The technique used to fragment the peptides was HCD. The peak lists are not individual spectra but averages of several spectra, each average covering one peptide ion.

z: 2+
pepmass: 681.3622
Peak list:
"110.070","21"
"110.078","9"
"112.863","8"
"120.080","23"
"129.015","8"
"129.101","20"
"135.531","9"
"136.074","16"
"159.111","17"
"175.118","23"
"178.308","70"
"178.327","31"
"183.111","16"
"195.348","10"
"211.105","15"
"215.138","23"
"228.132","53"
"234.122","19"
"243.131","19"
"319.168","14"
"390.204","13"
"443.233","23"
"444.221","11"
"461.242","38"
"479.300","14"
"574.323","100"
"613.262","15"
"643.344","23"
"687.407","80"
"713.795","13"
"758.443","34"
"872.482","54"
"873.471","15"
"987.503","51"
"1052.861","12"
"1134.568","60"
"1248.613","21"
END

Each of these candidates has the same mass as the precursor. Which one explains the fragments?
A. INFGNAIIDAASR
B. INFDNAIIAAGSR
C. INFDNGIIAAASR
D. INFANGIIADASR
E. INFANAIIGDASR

It's B: INFDNAIIAAGSR. Looking at matched b and y ions, we get 5 for A, 12 for B, 7 for C, 5 for D and 5 for E.

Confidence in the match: 99%
Ion assignments: immonium F at 120.080; y1 at 175.118; b2-NH3 at 211.105; b2 at 228.132; y3 at 319.168; y4 at 390.204; y5-H2O at 443.233; y5-NH3 at 444.221; y5 at 461.242; y6 at 574.323; y7 at 687.407; y8 at 758.443; y9 at 872.482; y9 isotope at 873.471; y10 at 987.503; y11 at 1134.568; y12 at 1248.613